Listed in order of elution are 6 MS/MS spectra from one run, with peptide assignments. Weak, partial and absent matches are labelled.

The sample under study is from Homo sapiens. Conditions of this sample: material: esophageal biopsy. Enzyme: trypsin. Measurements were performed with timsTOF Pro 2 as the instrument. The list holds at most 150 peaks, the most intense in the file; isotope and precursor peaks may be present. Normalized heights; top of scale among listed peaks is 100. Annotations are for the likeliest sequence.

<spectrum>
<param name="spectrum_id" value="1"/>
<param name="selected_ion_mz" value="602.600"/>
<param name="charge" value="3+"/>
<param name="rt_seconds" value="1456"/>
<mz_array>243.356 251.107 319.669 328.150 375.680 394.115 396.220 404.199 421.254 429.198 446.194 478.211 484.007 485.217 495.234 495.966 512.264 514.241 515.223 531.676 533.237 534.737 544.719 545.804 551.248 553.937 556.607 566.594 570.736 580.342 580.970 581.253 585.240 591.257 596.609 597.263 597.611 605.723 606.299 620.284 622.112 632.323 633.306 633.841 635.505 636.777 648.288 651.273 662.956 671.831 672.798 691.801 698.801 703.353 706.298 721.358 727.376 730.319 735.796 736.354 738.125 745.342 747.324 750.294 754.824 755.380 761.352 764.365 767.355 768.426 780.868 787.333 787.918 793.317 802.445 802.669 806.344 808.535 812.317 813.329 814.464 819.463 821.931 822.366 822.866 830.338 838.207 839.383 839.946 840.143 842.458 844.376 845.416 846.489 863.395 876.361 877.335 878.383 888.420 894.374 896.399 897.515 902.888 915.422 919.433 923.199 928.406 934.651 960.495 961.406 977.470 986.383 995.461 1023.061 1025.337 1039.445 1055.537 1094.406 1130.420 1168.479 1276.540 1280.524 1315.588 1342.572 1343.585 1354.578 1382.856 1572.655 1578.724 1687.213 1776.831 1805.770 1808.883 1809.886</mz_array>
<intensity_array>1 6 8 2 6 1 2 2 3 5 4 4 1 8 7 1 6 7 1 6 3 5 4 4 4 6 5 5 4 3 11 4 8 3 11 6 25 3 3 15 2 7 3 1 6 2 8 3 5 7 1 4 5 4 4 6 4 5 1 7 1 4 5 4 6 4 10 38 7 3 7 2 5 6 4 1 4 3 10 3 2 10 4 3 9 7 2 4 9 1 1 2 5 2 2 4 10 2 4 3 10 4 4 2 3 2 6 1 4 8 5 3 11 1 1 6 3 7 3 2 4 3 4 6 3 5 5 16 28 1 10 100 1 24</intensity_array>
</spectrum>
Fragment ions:
precursor 1805.77
y12^2 764.37
y13-64 1578.72
b12 1572.66
precursor-18^3 596.61
y8 995.46
y7 896.40
y6 767.36
b13^2 830.34
a2 251.11
b8 1039.45
b6-18 793.32
y10 1342.57
y8-18 977.47
b4-18 446.19
y6-64 703.35
y10 13C 1343.59
b9 1168.48
y7-18 878.38
Assignment: YDGKW(diox)EVEEM(ox)KESK [85%]
Theoretical neutral mass: 1804.7825 Da; Intensity explained: 34%; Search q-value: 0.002; Protein's organism: Homo sapiens; Observed mass: 1804.778 Da; Order taken from the database: Y1-D2, G3-K4, W5-E6, M10-E12

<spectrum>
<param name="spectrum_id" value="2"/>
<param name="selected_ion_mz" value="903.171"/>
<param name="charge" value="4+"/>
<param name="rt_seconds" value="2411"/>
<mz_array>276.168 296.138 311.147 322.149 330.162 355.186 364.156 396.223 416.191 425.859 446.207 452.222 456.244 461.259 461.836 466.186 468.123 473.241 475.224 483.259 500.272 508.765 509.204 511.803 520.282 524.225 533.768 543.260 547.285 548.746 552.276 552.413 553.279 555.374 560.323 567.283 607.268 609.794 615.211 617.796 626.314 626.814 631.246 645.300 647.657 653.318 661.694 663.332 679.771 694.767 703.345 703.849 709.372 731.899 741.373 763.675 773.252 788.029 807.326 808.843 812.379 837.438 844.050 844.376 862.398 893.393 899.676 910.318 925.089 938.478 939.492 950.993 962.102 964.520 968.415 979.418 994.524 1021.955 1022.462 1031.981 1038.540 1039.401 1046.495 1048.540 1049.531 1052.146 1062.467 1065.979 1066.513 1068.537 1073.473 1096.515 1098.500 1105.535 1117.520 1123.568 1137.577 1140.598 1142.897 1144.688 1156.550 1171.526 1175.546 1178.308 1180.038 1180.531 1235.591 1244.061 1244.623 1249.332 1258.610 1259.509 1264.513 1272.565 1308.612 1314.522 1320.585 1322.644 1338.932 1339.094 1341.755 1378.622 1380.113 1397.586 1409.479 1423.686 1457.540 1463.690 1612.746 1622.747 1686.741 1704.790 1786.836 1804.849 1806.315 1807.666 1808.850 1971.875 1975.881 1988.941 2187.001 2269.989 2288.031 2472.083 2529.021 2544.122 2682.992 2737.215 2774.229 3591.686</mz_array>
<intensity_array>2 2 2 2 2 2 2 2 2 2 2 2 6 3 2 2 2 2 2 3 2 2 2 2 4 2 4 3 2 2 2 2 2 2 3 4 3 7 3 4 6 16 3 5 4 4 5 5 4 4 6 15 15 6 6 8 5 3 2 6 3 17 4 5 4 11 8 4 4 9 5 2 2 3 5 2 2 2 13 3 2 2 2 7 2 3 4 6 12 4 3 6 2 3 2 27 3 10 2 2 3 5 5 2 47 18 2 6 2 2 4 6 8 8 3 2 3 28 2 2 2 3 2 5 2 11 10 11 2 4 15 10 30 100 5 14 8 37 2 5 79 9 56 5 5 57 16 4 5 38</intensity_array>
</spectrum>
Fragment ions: none
Assignment: no reliable match
Observed mass: 3608.655 Da

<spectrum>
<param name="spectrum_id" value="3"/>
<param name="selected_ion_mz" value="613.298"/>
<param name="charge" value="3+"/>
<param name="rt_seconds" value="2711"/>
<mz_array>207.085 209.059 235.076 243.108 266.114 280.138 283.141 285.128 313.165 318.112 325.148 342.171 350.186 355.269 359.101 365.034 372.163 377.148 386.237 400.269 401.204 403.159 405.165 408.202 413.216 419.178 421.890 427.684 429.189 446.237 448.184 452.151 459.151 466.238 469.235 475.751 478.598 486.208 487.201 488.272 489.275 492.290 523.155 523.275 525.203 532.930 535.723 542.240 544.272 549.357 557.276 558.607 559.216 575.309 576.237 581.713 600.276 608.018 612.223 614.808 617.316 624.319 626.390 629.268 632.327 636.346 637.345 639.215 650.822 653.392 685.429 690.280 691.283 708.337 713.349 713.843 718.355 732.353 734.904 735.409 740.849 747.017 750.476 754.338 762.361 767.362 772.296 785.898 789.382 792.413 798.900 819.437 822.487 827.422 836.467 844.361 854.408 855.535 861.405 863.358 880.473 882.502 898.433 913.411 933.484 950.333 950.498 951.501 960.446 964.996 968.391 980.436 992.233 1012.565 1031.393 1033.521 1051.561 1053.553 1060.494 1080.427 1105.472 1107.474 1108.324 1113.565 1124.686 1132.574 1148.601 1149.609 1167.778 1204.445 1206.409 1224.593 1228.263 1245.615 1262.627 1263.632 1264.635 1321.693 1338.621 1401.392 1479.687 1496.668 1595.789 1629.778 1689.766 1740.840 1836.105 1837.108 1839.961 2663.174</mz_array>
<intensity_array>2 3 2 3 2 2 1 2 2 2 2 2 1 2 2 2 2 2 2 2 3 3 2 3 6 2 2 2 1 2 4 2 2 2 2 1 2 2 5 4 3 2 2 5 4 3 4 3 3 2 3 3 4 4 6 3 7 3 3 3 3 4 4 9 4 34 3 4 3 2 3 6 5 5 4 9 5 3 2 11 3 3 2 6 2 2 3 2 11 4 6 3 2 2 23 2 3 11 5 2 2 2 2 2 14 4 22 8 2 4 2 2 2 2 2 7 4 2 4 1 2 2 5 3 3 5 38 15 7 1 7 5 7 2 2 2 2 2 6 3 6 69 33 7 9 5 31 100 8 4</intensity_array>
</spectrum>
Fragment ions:
y10 1148.60
y5 636.35
y14 1595.79
y7 836.47
y8 950.50
y10 13C 1149.61
y8-17 933.48
y6 735.41
y14-18^2 789.38
y8 13C 951.50
y9-18 1033.52
b4 413.22
y13-17 1479.69
b5 576.24
b6 690.28
b6 13C 691.28
b5-17 559.22
y9 1051.56
y12^2 713.35
internal VAM(diox)N 448.18
y7-17 819.44
y5 13C 637.35
b2 243.11
y11-17 1245.62
y11 1262.63
y11 13C2 1264.64
y11 13C 1263.63
b3 342.17
b3-17 325.15
y8^2 475.75
Assignment: NQVAM(diox)NPTNTVFDAKR [90%]
Theoretical neutral mass: 1836.8788 Da; Intensity explained: 33%; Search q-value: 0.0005; Protein's organism: Homo sapiens; Observed mass: 1836.872 Da; Order taken from the database: N1-Q2, F12-R16

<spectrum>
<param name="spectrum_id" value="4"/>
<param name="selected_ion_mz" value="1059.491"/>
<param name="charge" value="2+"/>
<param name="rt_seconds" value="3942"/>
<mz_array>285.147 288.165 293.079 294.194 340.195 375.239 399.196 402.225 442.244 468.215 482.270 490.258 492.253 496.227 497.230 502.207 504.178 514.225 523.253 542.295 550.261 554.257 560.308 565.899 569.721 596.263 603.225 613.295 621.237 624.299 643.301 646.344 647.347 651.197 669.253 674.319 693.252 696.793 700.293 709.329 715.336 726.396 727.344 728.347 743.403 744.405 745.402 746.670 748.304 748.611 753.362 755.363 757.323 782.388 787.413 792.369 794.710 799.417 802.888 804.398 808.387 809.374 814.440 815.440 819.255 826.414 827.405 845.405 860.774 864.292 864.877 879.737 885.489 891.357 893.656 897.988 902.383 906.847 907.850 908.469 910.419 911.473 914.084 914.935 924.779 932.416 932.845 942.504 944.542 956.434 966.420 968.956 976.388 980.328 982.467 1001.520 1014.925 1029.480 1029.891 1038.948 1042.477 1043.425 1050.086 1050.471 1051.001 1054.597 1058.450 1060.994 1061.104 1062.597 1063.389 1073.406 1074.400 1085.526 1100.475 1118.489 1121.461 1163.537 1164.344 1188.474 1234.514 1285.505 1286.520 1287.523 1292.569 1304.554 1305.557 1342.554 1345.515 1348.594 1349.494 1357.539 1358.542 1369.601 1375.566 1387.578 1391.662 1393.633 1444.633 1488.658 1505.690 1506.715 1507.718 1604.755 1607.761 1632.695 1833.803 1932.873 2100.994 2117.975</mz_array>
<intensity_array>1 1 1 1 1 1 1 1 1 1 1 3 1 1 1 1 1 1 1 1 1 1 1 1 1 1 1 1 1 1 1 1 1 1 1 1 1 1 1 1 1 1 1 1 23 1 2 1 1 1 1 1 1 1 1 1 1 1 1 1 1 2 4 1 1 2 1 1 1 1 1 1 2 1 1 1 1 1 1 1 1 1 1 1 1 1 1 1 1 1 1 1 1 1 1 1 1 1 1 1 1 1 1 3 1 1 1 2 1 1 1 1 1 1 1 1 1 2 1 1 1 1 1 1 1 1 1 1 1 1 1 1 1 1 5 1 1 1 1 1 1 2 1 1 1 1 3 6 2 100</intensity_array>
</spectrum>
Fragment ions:
precursor 2117.98
y7 743.40
y19 1932.87
b14 1375.57
y8 814.44
precursor-18^2 1050.47
y4 490.26
y18 1833.80
b9-17 809.37
y9 885.49
y11 1163.54
b9 826.41
y12 1292.57
b7 613.30
y15 1604.76
y13 1391.66
y14 1505.69
b8 727.34
y7 13C 744.41
b13-18 1286.52
b13 1304.55
b6 514.23
b11 1118.49
b5 399.20
b9-18 808.39
b7-17 596.26
b8 13C 728.35
y8 13C 815.44
b13-18 13C 1287.52
b8-18 709.33
y15^2 802.89
y3 375.24
y6 646.34
b13 13C 1305.56
y14-17 1488.66
b14-17 1358.54
y14^2 753.36
y6 13C 647.35
b11-18 1100.48
b14-18 1357.54
Assignment: GQVGGDVNVEM(diox)DAAPGVDLSR [90%]
Theoretical neutral mass: 2116.9695 Da; Intensity explained: 74%; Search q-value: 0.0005; Protein's organism: Homo sapiens; Observed mass: 2116.967 Da; Order taken from the database: G1-Q2, G16-V17, L19-R21

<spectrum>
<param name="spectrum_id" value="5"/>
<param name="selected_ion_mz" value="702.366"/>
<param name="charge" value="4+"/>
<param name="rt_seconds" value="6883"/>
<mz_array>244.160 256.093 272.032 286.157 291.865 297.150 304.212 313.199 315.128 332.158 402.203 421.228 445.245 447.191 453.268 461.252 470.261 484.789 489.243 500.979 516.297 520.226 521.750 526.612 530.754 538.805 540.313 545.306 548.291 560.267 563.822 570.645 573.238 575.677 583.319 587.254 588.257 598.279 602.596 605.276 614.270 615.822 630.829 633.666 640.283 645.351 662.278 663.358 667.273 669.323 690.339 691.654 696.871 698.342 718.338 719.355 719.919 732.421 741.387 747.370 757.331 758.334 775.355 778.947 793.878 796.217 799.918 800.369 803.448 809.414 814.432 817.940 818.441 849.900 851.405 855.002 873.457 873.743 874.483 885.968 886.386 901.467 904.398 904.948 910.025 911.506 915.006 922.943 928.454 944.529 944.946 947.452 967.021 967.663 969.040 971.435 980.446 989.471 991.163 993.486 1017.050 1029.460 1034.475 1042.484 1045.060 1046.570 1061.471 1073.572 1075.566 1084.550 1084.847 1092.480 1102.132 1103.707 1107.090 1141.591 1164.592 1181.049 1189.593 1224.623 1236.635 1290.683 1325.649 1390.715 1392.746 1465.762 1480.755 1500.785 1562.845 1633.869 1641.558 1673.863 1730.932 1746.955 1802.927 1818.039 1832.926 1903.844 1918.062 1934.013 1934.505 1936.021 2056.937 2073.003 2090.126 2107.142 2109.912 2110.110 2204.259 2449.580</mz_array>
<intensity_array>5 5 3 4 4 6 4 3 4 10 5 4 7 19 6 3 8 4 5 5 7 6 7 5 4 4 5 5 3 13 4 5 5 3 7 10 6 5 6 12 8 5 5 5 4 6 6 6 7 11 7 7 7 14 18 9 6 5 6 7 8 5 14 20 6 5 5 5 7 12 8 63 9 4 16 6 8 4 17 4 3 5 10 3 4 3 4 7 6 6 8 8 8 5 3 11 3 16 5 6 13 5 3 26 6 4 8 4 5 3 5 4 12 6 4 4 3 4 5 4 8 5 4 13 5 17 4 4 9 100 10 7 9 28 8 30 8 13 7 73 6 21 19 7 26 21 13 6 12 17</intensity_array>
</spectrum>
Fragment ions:
y14 1633.87
y15 1746.96
b10-18 1042.48
b6 718.34
b9 989.47
b7 775.36
internal DLW(diox)L 560.27
b9-18 971.44
b5-18 587.25
y10 1236.64
y17^2 967.02
a6 690.34
internal LW(diox)L 445.25
y19^2 1045.06
y8 944.53
b5-18 13C 588.26
y14^3 545.31
y2 244.16
b3-18 256.09
b13-18 1325.65
y9 1073.57
Assignment: GTDLW(diox)LGVDALGLNIYEKDDKLTPK [35%]
Observed mass: 2805.435 Da

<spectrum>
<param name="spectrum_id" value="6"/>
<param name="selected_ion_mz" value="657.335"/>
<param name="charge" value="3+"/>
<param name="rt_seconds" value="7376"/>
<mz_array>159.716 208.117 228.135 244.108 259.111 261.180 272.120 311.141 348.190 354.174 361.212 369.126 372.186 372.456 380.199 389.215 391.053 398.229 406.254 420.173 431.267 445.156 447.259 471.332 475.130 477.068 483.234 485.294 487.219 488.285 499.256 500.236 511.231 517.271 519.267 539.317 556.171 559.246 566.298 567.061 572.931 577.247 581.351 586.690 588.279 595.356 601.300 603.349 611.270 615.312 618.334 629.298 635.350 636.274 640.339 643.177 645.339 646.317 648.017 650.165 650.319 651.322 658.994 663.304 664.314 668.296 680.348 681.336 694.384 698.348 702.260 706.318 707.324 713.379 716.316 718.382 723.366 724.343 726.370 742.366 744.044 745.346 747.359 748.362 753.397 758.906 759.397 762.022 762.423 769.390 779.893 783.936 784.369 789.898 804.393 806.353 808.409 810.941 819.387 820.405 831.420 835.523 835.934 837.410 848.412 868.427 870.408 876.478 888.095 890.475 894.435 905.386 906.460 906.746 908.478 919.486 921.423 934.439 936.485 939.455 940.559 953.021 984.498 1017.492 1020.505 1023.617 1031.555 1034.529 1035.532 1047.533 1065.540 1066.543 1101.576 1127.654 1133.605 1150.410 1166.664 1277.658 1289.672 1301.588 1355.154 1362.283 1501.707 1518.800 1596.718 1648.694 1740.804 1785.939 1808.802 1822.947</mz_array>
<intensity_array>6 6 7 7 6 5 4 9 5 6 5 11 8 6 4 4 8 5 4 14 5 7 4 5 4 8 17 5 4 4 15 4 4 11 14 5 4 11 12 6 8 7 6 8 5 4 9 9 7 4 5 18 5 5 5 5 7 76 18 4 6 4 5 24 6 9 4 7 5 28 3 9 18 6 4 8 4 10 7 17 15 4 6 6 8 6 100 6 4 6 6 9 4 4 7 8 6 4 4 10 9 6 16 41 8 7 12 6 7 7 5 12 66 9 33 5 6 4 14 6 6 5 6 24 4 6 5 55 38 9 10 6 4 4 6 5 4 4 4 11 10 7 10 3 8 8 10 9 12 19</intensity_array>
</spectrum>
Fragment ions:
y6 759.40
y5 646.32
y7 906.46
y8 1034.53
b7 837.41
y8 13C 1035.53
b6-18 663.30
y8-17 1017.49
y15 1822.95
y5-17 629.30
y6-17 742.37
b8 936.49
b5 566.30
y4 517.27
b7-17 820.41
b9-17 1047.53
y3-17 372.19
b12-18^2 718.38
b6 681.34
y10^2 645.34
internal VQ 228.14
y9 1133.61
internal SFI 348.19
y6^2 380.20
internal VQFL 488.29
y3 389.22
y10 1289.67
Assignment: FASFIDK(fo)VQFLEQQNK [90%]
Theoretical neutral mass: 1968.9945 Da; Intensity explained: 40%; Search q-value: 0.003; Protein's organism: Homo sapiens; Observed mass: 1968.983 Da; Order taken from the database: A2-I5, Q14-K16